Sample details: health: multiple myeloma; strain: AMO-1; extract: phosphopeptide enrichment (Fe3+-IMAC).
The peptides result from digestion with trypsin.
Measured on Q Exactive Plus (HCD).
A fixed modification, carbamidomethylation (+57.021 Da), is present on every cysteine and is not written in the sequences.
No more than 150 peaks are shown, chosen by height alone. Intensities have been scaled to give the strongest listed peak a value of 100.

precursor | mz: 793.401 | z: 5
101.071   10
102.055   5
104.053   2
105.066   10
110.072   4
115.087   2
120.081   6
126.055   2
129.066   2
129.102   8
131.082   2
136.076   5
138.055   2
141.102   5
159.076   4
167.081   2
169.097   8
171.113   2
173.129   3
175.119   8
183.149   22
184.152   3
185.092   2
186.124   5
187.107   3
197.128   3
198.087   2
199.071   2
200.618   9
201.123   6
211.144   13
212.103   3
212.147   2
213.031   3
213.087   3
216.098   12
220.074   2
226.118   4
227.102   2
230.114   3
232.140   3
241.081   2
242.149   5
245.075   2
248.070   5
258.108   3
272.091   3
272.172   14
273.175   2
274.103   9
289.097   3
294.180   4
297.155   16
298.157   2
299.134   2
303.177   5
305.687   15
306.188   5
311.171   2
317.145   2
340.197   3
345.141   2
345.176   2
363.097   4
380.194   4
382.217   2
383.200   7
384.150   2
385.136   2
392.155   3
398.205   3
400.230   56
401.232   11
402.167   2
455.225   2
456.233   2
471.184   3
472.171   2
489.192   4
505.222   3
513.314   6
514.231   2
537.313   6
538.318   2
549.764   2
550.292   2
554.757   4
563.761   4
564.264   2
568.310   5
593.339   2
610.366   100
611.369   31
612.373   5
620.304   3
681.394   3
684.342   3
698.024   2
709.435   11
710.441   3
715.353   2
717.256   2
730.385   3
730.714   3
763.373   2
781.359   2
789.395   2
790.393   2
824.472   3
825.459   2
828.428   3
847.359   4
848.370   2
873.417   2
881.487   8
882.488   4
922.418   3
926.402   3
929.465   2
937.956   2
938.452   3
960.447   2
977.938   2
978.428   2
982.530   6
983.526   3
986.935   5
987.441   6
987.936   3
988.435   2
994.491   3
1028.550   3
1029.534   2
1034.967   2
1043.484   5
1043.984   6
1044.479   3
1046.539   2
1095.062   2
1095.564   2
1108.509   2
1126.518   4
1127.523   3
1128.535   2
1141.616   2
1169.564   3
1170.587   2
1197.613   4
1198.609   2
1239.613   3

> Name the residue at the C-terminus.
Arginine (R)

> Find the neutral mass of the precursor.
That works out to 3961.969 Da: (m/z − 1.00728) × 5.

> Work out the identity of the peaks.
610.366 = y6; 400.230 = y4; 611.369 = y6 isotope; 183.149 = int LP-CO; 297.155 = int PAQ; 305.687 = y6²⁺; 211.144 = int LP; 216.098 = int SQ; 709.435 = y7; 401.232 = y4 isotope; 101.071 = immonium Q; 274.103 = int TGD; 200.618 = y4²⁺; 169.097 = int PA; 175.119 = y1; 881.487 = y9; 129.102 = b2²⁺; 383.200 = y4-NH3; 982.530 = y10; 513.314 = y5; 201.123 = int TV; 987.441 = b16²⁺ isotope; 1043.984 = b17²⁺ isotope; 612.373 = y6 2nd isotope; 568.310 = int PAQTGL; 986.935 = b16²⁺; 102.055 = immonium E; 141.102 = int PA-CO; 1043.484 = b17²⁺; 306.188 = y6²⁺ isotope; 242.149 = int IQ; 303.177 = y3; 1126.518 = b9; 554.757 = b9-H2O²⁺; 226.118 = int PAG; 159.076 = int TG; 563.761 = b9²⁺; 882.488 = y9 isotope; 1197.613 = y12; 710.441 = y7 isotope; 938.452 = b16-H3PO4²⁺ isotope; 230.114 = int QT; 173.129 = int TV-CO; 828.428 = b7-H3PO4; 212.103 = int QT-H2O; 184.152 = int LP-CO isotope; 197.128 = int VP; 987.936 = b16²⁺ 2nd isotope; 684.342 = b11²⁺; 983.526 = y10 isotope; 926.402 = b7; 258.108 = int QE; 232.140 = y2; 1044.479 = b17²⁺ 2nd isotope; 398.205 = int PAQT; 289.097 = int QC; 620.304 = b10²⁺; 1127.523 = b9 isotope; 1028.550 = b9-H3PO4; 922.418 = b15²⁺; 994.491 = b26³⁺; 505.222 = b8-H2O²⁺; 1239.613 = b10; 929.465 = b8-H3PO4; 345.141 = int SQE; 977.938 = b16-H2O²⁺; 937.956 = b16-H3PO4²⁺; 317.145 = int TSQ; 198.087 = int SQ-H2O; 978.428 = b16-NH3²⁺; 455.225 = int PAQTG; 171.113 = int GL; 593.339 = y6-NH3; 1198.609 = y12 isotope; 715.353 = b6-H3PO4; 1141.616 = b10-H3PO4; 129.066 = int AG; 514.231 = b8²⁺; 299.134 = int TSQ-H2O; 988.435 = b16²⁺ 3rd isotope; 1034.967 = b17-NH3²⁺; 1128.535 = b9 2nd isotope; 212.147 = int LP isotope; 564.264 = b9²⁺ isotope; 131.082 = int TG-CO; 298.157 = int PAQ isotope; 104.053 = immonium M; 1108.509 = b9-H2O; 382.217 = y4-H2O

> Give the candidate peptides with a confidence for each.
KKS[Phospho]MEELTVIQCTSQELPAQTGLLSQTGDVPLPAGR (probable, 95%)

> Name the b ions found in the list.
b2, b7, b8, b9, b10, b11, b15, b16, b17 and b26.

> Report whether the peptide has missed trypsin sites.
Count: 2. Location: after K1 and K2.

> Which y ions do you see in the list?
y1, y2, y3, y4, y5, y6, y7, y9, y10 and y12.

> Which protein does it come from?
Uncharacterized protein FLJ45252 (Q6ZSR9), residues 173 to 208.